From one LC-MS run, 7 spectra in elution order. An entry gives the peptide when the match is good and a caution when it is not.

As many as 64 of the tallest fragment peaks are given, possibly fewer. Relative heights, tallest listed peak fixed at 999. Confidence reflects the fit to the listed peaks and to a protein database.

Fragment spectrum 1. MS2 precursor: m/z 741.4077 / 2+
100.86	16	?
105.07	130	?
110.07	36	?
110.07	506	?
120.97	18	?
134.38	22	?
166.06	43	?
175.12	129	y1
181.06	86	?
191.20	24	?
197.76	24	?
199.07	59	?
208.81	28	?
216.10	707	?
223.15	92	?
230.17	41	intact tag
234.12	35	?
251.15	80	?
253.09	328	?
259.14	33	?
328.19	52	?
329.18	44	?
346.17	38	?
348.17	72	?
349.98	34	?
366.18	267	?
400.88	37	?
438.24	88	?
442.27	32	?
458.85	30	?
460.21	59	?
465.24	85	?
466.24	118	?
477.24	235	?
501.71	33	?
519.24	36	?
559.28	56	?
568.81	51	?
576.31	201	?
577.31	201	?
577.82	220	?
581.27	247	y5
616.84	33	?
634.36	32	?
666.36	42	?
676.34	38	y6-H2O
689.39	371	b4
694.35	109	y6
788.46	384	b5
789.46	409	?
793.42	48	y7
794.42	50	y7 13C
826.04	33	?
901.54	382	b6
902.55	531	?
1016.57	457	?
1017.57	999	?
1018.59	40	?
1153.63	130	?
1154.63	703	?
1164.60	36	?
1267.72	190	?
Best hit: [TMT6plex]-MATRVLTM[Oxidation]SAR (30%)

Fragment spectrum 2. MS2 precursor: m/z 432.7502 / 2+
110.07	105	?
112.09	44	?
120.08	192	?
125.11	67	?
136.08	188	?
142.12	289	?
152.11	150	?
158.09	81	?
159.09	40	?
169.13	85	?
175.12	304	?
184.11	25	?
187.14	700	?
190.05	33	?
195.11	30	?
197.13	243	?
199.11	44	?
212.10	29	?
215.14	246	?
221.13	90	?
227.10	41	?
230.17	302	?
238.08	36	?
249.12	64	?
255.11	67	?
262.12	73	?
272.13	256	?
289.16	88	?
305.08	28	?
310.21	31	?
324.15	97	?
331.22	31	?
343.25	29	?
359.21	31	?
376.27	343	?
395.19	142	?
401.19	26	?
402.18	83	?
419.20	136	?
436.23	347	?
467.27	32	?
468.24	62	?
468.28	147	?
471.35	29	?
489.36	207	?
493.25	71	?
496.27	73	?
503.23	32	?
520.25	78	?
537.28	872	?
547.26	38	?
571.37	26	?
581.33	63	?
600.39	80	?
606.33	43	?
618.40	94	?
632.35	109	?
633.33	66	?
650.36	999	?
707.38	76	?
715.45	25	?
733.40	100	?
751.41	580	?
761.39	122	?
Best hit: unidentified

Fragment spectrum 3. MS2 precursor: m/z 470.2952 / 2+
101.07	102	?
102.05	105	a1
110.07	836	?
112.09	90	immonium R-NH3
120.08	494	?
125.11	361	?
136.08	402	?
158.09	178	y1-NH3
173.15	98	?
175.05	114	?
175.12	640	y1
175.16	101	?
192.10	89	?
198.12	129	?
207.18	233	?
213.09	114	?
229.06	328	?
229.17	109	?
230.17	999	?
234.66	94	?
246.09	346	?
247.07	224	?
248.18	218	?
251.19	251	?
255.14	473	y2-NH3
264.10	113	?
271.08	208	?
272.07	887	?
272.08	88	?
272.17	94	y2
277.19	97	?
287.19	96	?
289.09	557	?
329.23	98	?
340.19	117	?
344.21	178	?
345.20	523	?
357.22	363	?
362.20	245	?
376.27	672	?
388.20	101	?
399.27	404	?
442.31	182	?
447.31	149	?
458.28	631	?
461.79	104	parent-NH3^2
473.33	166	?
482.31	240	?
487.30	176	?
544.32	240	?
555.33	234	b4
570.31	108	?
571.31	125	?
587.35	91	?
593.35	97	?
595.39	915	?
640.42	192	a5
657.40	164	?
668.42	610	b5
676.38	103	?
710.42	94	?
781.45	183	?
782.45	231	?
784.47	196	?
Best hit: [Acetyl]-SRRLLPR (40%)

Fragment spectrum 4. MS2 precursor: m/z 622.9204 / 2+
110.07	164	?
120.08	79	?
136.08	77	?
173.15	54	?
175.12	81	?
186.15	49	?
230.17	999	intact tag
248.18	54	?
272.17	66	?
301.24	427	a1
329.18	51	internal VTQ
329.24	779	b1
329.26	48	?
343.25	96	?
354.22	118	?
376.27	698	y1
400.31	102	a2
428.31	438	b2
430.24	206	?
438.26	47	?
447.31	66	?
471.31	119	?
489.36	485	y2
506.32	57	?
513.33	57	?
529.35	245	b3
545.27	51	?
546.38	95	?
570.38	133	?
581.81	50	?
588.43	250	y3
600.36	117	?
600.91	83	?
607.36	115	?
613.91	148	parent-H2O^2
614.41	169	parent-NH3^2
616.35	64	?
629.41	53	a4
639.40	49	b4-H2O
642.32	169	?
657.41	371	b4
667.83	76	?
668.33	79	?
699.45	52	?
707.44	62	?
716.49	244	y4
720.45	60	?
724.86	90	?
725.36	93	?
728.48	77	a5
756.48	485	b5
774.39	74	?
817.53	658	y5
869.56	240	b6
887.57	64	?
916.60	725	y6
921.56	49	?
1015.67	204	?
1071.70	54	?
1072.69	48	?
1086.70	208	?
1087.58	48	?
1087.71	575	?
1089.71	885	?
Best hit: [TMT6plex]-VVTQVLK[TMT6plex] (90%)

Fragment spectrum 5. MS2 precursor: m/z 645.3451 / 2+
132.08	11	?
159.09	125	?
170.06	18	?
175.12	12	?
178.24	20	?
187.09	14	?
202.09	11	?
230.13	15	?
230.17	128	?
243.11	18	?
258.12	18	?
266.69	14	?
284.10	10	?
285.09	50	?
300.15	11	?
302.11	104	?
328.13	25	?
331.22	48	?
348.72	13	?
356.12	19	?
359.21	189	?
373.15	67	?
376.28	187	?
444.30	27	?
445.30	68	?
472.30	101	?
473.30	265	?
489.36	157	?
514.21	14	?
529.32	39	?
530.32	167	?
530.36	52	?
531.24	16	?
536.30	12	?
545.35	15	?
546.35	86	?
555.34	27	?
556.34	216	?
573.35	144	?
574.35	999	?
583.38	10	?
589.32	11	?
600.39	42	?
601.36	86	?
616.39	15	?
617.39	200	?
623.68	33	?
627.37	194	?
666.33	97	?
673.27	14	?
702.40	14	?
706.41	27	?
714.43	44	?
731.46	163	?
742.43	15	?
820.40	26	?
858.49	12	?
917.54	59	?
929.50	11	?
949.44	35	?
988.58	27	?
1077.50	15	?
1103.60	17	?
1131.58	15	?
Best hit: none found

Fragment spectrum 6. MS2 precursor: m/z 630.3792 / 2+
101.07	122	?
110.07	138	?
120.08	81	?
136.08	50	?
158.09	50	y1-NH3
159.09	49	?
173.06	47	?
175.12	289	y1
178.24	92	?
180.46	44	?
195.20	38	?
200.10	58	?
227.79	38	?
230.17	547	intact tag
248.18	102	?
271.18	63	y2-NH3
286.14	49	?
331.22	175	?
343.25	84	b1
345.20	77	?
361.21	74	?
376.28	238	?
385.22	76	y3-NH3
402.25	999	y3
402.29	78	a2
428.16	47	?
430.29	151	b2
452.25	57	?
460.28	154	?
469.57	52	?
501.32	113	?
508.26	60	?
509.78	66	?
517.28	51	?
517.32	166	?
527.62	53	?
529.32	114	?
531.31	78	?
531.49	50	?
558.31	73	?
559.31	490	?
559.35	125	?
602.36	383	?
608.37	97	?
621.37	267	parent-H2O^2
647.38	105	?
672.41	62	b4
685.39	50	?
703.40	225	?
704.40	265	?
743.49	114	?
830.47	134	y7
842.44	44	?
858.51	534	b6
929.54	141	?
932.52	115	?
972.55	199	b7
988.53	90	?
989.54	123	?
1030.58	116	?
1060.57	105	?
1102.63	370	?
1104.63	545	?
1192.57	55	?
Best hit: [TMT6plex]-ISELSVNLR (90%)

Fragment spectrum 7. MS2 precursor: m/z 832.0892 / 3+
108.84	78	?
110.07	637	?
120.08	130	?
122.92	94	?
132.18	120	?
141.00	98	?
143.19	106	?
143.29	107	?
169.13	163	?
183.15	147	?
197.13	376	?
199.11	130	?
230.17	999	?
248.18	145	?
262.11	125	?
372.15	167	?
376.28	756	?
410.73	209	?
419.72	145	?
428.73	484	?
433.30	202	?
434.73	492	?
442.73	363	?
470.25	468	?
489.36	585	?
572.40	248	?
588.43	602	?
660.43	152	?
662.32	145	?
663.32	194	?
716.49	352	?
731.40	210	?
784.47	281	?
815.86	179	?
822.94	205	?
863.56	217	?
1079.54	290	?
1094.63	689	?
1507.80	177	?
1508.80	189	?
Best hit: none found

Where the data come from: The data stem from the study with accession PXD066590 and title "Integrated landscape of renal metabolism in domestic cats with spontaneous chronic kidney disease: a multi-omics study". Derived from Felis catus. Recorded for this sample: material: kidney cortex. Peptides were produced with trypsin as the protease. Which instrument? Orbitrap Fusion Lumos.